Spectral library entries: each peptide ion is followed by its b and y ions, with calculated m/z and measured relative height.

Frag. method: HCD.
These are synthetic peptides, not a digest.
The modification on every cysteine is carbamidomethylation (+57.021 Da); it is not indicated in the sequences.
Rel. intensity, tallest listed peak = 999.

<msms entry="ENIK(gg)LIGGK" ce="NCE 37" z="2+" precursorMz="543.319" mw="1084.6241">
<x>147.113 204.134 244.093 261.156 357.177 365.235 374.240 413.245 421.777 487.324 729.462 842.546</x>
<ab>160 210 250 999 20 10 500 20 60 470 260 80</ab>
<assignment>"y1+" "y2+" "b2+" "y3+" "b3+" "y6++" "y4+" "b6++" "y7++" "y5+" "y6+" "y7+"</assignment>
</msms>

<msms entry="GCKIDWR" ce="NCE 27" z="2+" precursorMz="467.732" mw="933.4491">
<x>175.119 218.059 346.154 359.206 361.198 439.221 459.238 476.225 574.265 589.309 717.404</x>
<ab>40 150 50 200 999 110 110 210 390 340 330</ab>
<assignment>"y1+" "b2+" "b3+" "y5++" "y2+" "y6++" "b4+" "y3+" "b5+" "y4+" "y5+"</assignment>
</msms>

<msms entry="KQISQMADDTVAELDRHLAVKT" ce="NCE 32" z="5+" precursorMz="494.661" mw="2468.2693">
<x>120.066 248.160 257.161 293.171 347.229 370.245 418.266 451.261 457.277 470.272 484.944 523.286 526.814 531.350 561.628 585.336 591.336 626.854 676.388 716.376 726.912 784.426 841.939 877.458</x>
<ab>150 390 80 50 70 310 60 70 160 100 70 90 180 50 60 709 170 999 360 200 260 250 180 130</ab>
<assignment>"y1+" "y2+" "b2+" "b5++" "y3+" "b3+" "y4+" "y12+++" "b4+" "y8++" "y13+++" "y14+++" "y9++" "y5+" "y15+++" "b5+" "y10++" "y11++" "y12++" "b6+" "y13++" "y14++" "y15++" "y16++"</assignment>
</msms>

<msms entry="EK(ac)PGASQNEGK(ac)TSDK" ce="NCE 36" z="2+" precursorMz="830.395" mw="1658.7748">
<x>147.113 262.140 300.155 349.172 450.219 492.225 525.267 620.325 677.346 680.821 765.873 806.389 920.432 1048.491 1135.523 1206.560 1263.581 1360.634</x>
<ab>170 170 539 330 450 20 20 90 659 999 30 300 529 140 440 160 320 929</ab>
<assignment>"y1+" "y2+" "b2+" "y3+" "y4+" "b9++" "b5+" "y5+" "y6+" "y13++" "y14++" "y7+" "y8+" "y9+" "y10+" "y11+" "y12+" "y13+"</assignment>
</msms>

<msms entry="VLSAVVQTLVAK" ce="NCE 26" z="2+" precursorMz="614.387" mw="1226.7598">
<x>147.113 213.160 218.150 300.192 317.218 371.229 429.276 430.302 470.297 508.311 531.350 564.853 569.366 659.409 758.477 798.472 857.545 911.556 928.583 1015.615 1128.699</x>
<ab>50 450 100 120 60 130 30 40 130 40 80 40 30 180 539 30 270 20 160 999 40</ab>
<assignment>"y1+" "b2+" "y2+" "b3+" "y3+" "b4+" "y8++" "y4+" "b5+" "y10++" "y5+" "y11++" "b6+" "y6+" "y7+" "b8+" "y8+" "b9+" "y9+" "y10+" "y11+"</assignment>
</msms>

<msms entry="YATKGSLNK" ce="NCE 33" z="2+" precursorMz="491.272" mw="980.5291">
<x>147.113 235.108 261.156 323.698 336.155 374.222 409.740 461.272 464.250 518.293 521.272 608.304 646.388 721.388 747.436 818.473 835.431</x>
<ab>470 669 340 130 100 400 460 110 50 999 50 80 420 110 869 360 80</ab>
<assignment>"y1+" "b2+" "y2+" "y6++" "b3+" "y7++" "y8++" "y4+" "b4+" "y5+" "b5+" "b6+" "y6+" "b7+" "y7+" "y8+" "b8+"</assignment>
</msms>

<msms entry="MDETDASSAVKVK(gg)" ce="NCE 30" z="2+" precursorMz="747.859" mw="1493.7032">
<x>247.075 261.156 360.224 376.117 477.165 488.319 587.388 592.192 624.825 658.425 663.229 682.339 745.457 750.261 832.489 903.526 908.330 1007.399 1018.553 1119.600 1234.562 1248.643 1363.670</x>
<ab>589 559 480 450 150 819 360 190 30 350 110 50 639 60 999 549 40 40 599 430 140 140 100</ab>
<assignment>"b2+" "y1+" "y2+" "b3+" "b4+" "y3+" "y4+" "b5+" "y11++" "y5+" "b6+" "y12++" "y6+" "b7+" "y7+" "y8+" "b9+" "b10+" "y9+" "y10+" "b12+" "y11+" "y12+"</assignment>
</msms>

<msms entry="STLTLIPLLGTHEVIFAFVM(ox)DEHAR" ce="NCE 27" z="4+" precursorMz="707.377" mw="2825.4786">
<x>175.119 189.087 246.156 302.171 403.219 437.198 510.732 516.303 619.785 627.284 701.023 733.374 771.068 774.320 808.763 842.446 858.912 873.388 937.946 994.488 1020.457 1051.030 1099.557 1238.562</x>
<ab>16 156 16 47 109 31 31 62 31 47 31 999 359 109 78 62 16 62 140 94 47 47 593 47</ab>
<assignment>"y1+" "b2+" "y2+" "b3+" "b4+" "y7++" "y8++" "b5+" "y10++" "y5+" "y18+++" "y19+++" "y20+++" "y6+" "y21+++" "y22+++" "y14++" "y7+" "y16++" "y17++" "y8+" "y18++" "y19++" "y10+"</assignment>
</msms>

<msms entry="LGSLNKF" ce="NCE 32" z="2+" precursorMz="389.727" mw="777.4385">
<x>166.086 171.113 258.145 294.181 408.224 521.308 608.340 665.362</x>
<ab>779 639 310 999 609 170 240 769</ab>
<assignment>"y1+" "b2+" "b3+" "y2+" "y3+" "y4+" "y5+" "y6+"</assignment>
</msms>

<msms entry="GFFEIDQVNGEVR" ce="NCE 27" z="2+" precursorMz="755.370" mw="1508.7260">
<x>175.119 205.097 274.187 352.166 401.214 403.230 460.251 481.208 515.270 574.294 579.791 594.292 653.325 673.363 709.319 801.421 837.378 916.448 936.446 1029.532 1158.575 1305.643</x>
<ab>100 100 130 240 20 40 140 280 20 390 20 80 80 270 30 240 20 999 30 569 270 70</ab>
<assignment>"y1+" "b2+" "y2+" "b3+" "y7++" "y3+" "y4+" "b4+" "y9++" "y5+" "y10++" "b5+" "y11++" "y6+" "b6+" "y7+" "b7+" "y8+" "b8+" "y9+" "y10+" "y11+"</assignment>
</msms>

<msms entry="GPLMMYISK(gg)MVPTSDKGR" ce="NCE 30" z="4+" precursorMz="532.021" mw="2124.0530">
<x>155.081 159.092 175.119 232.140 268.166 360.235 380.701 411.552 430.235 440.563 475.262 478.257 495.755 532.612 562.294 576.292 616.824 619.972 660.340 663.342 693.310 716.882 760.395 798.414 859.463 863.934 929.455 990.504</x>
<ab>509 60 90 50 230 90 809 60 140 240 50 100 150 100 150 110 160 90 649 150 120 260 999 460 140 310 70 110</ab>
<assignment>"b2+" "y4+++" "y1+" "y2+" "b3+" "y3+" "y7++" "y10+++" "y8++" "y11+++" "y4+" "y12+++" "y9++" "y13+++" "y5+" "y14+++" "y10++" "y15+++" "y11++" "y6+" "b6+" "y12++" "y7+" "y13++" "y8+" "y14++" "y15++" "y9+"</assignment>
</msms>

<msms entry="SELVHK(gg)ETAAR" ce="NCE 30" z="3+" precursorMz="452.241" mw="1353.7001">
<x>175.119 217.082 246.156 317.193 330.166 395.214 418.241 429.234 463.744 513.278 547.283 566.293 569.820 634.341 789.421 926.480</x>
<ab>90 390 50 80 70 40 200 10 999 420 210 20 769 110 300 150</ab>
<assignment>"y1+" "b2+" "y2+" "y3+" "b3+" "y6++" "y4+" "b4+" "y7++" "y8++" "y5+" "b5+" "y9++" "y10++" "y6+" "y7+"</assignment>
</msms>

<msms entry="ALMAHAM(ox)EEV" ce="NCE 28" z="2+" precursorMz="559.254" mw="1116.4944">
<x>118.086 185.128 247.129 316.169 371.672 376.171 387.206 436.194 500.715 524.265 594.244 595.302 731.303 742.337 802.340 871.380 933.380 1000.423 1046.464</x>
<ab>549 769 70 80 60 40 20 200 190 150 30 220 120 480 200 999 659 899 40</ab>
<assignment>"y1+" "b2+" "y2+" "b3+" "b7++" "y3+" "b4+" "b8++" "b9++" "b5+" "y5+" "b6+" "y6+" "b7+" "y7+" "b8+" "y8+" "b9+" "y9+"</assignment>
</msms>

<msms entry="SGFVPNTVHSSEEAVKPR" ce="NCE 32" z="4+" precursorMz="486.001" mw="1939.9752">
<x>145.061 175.119 250.171 272.172 285.690 292.129 350.211 380.532 391.198 400.267 447.237 458.248 485.251 499.335 501.764 517.602 550.625 570.294 570.372 619.828 670.352 699.415 727.373 775.900 828.457 915.489 1002.521 1139.580</x>
<ab>90 90 10 90 60 350 40 30 20 120 10 20 50 90 80 999 80 300 70 80 140 70 210 320 40 80 110 70</ab>
<assignment>"b2+" "y1+" "y4++" "y2+" "y5++" "b3+" "y6++" "y10+++" "b4+" "y3+" "y12+++" "y8++" "y13+++" "y4+" "y9++" "y14+++" "y15+++" "y10++" "y5+" "y11++" "y12++" "y6+" "y13++" "y14++" "y7+" "y8+" "y9+" "y10+"</assignment>
</msms>